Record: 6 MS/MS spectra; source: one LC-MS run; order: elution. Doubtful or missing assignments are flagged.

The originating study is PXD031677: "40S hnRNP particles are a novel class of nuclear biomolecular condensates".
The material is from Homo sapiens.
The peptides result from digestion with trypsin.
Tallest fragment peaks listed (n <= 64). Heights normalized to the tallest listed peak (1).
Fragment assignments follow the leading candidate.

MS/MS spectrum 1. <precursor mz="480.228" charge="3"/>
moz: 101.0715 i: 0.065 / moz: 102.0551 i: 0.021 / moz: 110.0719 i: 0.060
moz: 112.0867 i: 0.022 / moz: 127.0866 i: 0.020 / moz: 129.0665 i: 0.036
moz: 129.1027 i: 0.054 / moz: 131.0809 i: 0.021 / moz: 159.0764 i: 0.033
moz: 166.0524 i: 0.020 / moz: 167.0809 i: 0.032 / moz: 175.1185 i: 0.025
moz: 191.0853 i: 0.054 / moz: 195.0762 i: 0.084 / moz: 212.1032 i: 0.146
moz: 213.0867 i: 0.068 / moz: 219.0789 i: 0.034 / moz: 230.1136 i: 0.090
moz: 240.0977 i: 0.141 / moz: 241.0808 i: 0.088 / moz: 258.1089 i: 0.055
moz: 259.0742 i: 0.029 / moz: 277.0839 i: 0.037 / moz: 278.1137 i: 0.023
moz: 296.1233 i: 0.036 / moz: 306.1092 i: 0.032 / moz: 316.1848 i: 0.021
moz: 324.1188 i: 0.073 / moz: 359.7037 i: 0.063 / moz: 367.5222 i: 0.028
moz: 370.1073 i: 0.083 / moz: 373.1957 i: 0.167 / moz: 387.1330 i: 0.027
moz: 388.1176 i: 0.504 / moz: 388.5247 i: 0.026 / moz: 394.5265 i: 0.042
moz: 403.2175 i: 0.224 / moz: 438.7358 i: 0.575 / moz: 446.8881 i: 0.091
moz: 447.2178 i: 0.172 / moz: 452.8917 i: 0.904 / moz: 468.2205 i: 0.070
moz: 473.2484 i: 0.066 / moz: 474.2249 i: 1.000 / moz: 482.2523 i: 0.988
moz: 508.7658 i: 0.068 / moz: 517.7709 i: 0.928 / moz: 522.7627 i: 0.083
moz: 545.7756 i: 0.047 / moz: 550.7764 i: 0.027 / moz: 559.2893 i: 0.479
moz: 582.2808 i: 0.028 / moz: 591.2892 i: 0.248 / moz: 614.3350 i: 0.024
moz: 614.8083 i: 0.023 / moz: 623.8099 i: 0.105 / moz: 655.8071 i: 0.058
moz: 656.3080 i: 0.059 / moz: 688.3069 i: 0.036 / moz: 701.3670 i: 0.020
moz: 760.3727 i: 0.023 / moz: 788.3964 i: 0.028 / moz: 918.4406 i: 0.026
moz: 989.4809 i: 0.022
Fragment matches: 175.12 y1+ +R | 316.18 y5++ | 359.70 y6++ +S | 403.22 y7++ +S | 438.74 y8++ +A | 482.25 y9++ +S | 517.77 y10++ +A | 591.29 y11++ +M[+15.9949] | 394.53 y11+++ | 655.81 y12++ +E | 258.11 b2+ +QE | 614.34 y5-NH3+ | 701.37 y6-NH3+ | 788.40 y7-NH3+ | 473.25 y9-H2O++ | 508.77 y10-H2O++ | 559.29 y11-CH4SO++ | 582.28 y11-H2O++ | 623.81 y12-CH4SO++ | 240.10 b2-H2O+ | 241.08 b2-NH3+ | 387.13 b3-H2O+ | 388.12 b3-NH3+ | 101.07 a1+ | 230.11 a2+ | 474.22 p-H2O+++ | 131.08 int. AS-CO | 159.08 int. AS | 191.09 int. M[+15.9949]A-CO | 219.08 int. M[+15.9949]A | 259.07 int. EM[+15.9949]-H2O | 277.08 int. EM[+15.9949] | 306.11 int. M[+15.9949]AS | 102.06 immonium E | 112.09 immonium R-NH3 | 656.31 y12++ isotope
Best hit: QEM[+15.9949]ASASSSQR[+28.0313]GR (0.85)
Monoisotopic mass: 1437.6630 Da | Bonds covered: 9 of 12 | Neutral mass: 1437.662 Da

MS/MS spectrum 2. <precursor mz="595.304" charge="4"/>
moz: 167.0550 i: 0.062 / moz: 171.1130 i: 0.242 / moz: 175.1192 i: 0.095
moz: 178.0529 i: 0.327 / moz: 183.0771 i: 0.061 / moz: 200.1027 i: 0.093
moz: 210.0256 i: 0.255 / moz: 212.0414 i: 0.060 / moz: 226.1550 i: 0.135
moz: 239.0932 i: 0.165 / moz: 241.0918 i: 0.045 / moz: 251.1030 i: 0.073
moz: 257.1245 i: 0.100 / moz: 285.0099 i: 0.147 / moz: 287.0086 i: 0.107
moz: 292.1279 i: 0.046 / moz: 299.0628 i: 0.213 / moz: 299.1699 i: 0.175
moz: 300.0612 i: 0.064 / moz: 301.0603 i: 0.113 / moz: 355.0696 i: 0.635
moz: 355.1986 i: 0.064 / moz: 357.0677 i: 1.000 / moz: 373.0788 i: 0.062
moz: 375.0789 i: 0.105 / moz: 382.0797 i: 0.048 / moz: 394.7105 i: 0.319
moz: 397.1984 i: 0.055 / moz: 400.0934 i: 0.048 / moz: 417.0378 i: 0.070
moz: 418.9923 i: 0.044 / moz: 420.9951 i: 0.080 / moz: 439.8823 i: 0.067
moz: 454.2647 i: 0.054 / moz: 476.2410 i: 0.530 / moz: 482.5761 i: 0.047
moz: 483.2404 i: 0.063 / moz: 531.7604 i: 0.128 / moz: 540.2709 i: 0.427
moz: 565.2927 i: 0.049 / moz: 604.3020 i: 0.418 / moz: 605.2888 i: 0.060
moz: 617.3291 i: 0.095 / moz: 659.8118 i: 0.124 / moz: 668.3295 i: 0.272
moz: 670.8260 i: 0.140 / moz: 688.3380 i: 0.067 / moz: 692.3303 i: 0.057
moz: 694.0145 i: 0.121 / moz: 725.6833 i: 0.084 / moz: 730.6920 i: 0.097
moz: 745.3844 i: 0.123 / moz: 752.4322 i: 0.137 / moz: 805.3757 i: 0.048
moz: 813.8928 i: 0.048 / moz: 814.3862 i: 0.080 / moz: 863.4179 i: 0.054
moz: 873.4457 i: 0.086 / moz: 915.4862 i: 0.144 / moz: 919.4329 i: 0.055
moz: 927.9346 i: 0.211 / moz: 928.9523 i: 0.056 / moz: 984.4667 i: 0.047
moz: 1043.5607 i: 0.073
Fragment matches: 175.12 y1+ +R | 394.71 y8++ | 476.24 y9++ +Y | 540.27 y10++ +Q | 604.30 y11++ +Q | 668.33 y12++ +Q | 813.89 y14++ +YQ | 863.42 y15++ +V | 927.93 y16++ +E | 694.01 y18+++ +PK | 171.11 b2+ +VA | 299.17 b3+ +Q | 752.43 b7+ | 915.49 b8+ +Y | 1043.56 b9+ +Q | 531.76 y10-NH3++ | 659.81 y12-NH3++ | 805.38 y14-NH3++ | 919.43 y16-NH3++ | 355.20 int. PKE | 454.26 int. PKEV | 617.33 int. PKEVY | 745.38 int. PKEVYQ
Best hit: VAQPKEVYQQQQYGSGGR[+28.0313]GNR (0.80)
Neutral mass: 2377.187 Da

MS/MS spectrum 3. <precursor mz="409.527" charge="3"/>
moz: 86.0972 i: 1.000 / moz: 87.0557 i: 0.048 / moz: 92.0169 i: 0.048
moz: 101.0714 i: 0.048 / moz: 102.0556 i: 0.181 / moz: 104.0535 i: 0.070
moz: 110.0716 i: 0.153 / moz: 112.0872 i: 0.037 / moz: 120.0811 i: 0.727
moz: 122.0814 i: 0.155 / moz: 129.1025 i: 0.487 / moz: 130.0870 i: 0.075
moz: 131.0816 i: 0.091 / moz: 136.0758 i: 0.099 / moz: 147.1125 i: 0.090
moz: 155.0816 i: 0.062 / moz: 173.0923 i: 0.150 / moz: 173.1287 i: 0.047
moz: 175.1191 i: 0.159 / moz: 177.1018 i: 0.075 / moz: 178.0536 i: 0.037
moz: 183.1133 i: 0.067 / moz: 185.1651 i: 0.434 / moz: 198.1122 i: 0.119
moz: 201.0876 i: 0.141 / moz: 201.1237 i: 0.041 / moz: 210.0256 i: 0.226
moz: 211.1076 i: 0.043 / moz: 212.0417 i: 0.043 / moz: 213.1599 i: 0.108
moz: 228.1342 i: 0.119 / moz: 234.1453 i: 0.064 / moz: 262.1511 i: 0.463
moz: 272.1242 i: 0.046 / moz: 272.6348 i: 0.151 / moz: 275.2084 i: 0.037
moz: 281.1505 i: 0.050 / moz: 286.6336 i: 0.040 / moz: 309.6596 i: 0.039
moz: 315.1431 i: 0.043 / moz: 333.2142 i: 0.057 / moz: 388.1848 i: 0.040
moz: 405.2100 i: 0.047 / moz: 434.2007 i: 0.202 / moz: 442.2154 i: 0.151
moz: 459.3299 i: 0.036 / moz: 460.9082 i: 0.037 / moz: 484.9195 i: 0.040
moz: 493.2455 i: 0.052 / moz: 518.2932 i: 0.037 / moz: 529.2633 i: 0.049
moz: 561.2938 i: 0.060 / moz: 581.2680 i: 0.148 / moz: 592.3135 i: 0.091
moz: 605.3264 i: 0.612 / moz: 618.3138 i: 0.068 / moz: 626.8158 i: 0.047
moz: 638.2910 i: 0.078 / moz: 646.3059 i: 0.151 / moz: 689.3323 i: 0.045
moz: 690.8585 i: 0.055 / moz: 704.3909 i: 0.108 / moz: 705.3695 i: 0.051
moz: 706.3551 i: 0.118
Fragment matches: 175.12 y1+ +R | 262.15 y2+ +S | 434.20 y4+ +GD | 581.27 y5+ +F | 638.29 y6+ +G | 442.22 b5+ | 646.31 b7+ +FG | 286.63 b6-NH3++ | 315.14 b7-NH3++ | 388.18 b8-H2O++ | 618.31 a7+ | 87.06 immonium N | 112.09 immonium R-NH3 | 120.08 immonium F
Best hit: GRGGNFGFGDSR (0.99)
Monoisotopic mass: 1225.5588 Da | Bonds covered: 6 of 11 | Neutral mass: 1225.559 Da | Termini: one end was not made by the enzyme

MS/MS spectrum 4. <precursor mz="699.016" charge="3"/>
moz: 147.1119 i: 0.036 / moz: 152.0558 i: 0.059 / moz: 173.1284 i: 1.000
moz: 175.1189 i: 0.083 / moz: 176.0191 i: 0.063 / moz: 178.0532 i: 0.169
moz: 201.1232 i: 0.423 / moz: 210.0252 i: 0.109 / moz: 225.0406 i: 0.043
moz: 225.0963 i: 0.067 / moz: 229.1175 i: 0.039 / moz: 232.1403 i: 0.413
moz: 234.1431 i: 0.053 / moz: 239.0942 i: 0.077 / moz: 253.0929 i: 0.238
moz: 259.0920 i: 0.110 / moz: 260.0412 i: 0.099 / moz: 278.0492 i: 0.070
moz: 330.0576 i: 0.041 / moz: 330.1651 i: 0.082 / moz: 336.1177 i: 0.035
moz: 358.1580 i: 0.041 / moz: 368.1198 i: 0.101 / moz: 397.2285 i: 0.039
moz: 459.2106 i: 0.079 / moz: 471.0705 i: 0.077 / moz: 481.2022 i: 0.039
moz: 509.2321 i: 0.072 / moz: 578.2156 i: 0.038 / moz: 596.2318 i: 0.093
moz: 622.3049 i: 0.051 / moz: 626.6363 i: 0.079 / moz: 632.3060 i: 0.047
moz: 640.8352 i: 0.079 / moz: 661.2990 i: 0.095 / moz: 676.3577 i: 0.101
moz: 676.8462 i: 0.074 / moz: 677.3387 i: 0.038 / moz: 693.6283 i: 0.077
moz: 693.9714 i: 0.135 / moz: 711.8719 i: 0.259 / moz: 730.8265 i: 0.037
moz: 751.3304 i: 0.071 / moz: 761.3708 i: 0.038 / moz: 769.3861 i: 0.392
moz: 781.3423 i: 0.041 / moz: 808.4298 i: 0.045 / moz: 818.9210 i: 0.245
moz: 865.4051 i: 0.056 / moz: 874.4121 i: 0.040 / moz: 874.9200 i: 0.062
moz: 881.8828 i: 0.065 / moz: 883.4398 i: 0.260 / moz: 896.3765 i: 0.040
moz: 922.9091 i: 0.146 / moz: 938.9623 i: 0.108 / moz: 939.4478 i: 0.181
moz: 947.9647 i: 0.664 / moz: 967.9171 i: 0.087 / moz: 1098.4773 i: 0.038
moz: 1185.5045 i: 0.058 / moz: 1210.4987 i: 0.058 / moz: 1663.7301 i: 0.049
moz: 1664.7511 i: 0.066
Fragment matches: 175.12 y1+ +R | 232.14 y2+ +G | 640.84 y11++ | 676.36 y12++ +A | 711.87 y13++ +A | 769.39 y14++ +D | 818.92 y15++ +V | 883.44 y16++ +E | 947.96 y17++ +E | 201.12 b2+ +TV | 330.17 b3+ +E | 459.21 b4+ +E | 874.92 y16-NH3++ | 938.96 y17-H2O++ | 939.45 y17-NH3++ | 173.13 a2+ | 229.12 int. VE | 259.09 int. EE | 358.16 int. VEE
Best hit: TVEEVDAAMNARPHKVDGR (0.99)
Monoisotopic mass: 2094.0276 Da | Bonds covered: 9 of 18 | Neutral mass: 2094.026 Da | Termini: one end was not made by the enzyme

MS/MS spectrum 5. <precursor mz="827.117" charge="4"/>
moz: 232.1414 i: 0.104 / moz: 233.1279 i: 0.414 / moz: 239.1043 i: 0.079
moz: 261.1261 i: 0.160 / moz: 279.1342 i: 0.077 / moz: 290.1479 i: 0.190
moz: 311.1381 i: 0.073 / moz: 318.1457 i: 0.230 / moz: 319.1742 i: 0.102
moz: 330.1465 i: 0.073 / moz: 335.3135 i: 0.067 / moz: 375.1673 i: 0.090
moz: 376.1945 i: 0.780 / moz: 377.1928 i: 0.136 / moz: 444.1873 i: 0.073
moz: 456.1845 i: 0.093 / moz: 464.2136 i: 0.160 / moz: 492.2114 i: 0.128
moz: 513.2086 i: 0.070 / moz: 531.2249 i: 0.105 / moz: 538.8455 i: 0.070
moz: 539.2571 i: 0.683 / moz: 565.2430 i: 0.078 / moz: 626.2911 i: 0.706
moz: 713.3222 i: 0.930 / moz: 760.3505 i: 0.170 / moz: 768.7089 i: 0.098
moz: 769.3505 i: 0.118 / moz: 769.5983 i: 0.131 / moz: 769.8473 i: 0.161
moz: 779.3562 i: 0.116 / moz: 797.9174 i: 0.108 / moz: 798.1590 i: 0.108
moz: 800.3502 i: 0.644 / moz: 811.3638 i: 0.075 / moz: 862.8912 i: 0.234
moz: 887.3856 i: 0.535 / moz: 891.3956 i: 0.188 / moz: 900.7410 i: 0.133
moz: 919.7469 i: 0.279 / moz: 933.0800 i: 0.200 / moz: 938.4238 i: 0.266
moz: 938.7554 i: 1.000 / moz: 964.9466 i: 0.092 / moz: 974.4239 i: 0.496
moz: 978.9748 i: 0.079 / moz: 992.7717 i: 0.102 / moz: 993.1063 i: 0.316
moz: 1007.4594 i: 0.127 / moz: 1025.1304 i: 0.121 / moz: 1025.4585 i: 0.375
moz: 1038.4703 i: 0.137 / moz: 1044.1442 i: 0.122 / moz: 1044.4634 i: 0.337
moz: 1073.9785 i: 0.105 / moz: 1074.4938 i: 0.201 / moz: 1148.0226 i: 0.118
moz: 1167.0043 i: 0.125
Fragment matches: 232.14 y2+ +GR | 319.17 y3+ +S | 376.19 y4+ +G | 539.26 y5+ +Y | 626.29 y6+ +S | 713.32 y7+ +S | 800.35 y8+ +S | 887.39 y9+ +S | 974.42 y10+ +S | 531.22 y11++ +S | 1074.49 y22++ | 1148.02 y23++ +F | 900.74 y27+++ | 919.75 y28+++ +G | 938.76 y29+++ +G | 993.11 y30+++ +Y | 769.35 y31++++ +P | 492.21 b5+ | 1025.46 b32+++ | 1044.46 b33+++ +G | 261.13 y5-H2O++ | 311.14 b4-H2O+ | 464.21 a5+ | 318.15 int. GPY | 375.17 int. GPYG | 769.60 y31++++ isotope | 769.85 y31++++ 2nd isotope
Best hit: SSGPYGGGGQYFAKPR[+0.9840]NQGGYGGSSSSSSYGSGR (0.65); alternatively SSGPYGGGGQYFAKPRN[+0.9840]QGGYGGSSSSSSYGSGR (0.15); alternatively SSGPYGGGGQYFAKPRNQ[+0.9840]GGYGGSSSSSSYGSGR (0.10)
Neutral mass: 3304.439 Da

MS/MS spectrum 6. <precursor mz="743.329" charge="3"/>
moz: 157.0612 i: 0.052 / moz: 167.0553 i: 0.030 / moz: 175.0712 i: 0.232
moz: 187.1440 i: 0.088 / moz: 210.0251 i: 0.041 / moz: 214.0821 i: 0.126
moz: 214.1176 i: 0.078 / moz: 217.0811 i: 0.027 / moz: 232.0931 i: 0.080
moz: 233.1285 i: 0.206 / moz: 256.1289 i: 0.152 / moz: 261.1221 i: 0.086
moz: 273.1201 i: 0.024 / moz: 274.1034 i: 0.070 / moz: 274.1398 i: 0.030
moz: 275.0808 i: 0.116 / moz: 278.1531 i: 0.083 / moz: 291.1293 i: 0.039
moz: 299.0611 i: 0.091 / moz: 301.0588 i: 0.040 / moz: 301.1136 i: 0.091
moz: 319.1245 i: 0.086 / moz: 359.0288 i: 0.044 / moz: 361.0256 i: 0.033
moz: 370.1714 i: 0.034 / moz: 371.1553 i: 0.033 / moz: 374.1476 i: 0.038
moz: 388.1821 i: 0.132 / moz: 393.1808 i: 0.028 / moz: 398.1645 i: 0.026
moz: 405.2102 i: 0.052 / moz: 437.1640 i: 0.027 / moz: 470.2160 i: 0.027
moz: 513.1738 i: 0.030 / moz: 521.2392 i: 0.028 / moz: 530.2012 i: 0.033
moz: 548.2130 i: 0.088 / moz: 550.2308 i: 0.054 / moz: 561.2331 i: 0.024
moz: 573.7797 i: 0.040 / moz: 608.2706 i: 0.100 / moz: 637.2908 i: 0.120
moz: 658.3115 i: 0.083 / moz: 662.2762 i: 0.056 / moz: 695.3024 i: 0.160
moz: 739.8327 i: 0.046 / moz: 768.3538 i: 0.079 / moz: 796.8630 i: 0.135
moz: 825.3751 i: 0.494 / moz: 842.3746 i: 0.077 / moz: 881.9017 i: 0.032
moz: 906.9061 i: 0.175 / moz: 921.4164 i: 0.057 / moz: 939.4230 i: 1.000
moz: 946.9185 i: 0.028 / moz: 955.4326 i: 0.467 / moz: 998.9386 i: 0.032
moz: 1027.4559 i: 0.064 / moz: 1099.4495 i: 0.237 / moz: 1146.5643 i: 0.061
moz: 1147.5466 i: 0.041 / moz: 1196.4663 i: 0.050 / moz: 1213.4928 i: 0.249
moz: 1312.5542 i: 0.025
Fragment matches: 658.31 y14++ | 768.35 y16++ +GY | 796.86 y17++ +G | 825.38 y18++ +G | 906.91 y19++ +Y | 955.43 y20++ +P | 1027.46 y22++ +GS | 175.07 b2+ +SS | 232.09 b3+ +G | 319.12 b4+ +S | 946.92 y20-NH3++ | 157.06 b2-H2O+ | 214.08 b3-H2O+ | 301.11 b4-H2O+ | 398.16 b5-H2O+ | 561.23 b6-H2O+ | 291.13 a4+
Best hit: SSGSPYGGGYGSGGGSGGYGSR[+14.0157]RF (0.15); alternatively SSGSPYGGGYGSGGGSGGYGSRR[+14.0157]F (0.15)
Neutral mass: 2226.965 Da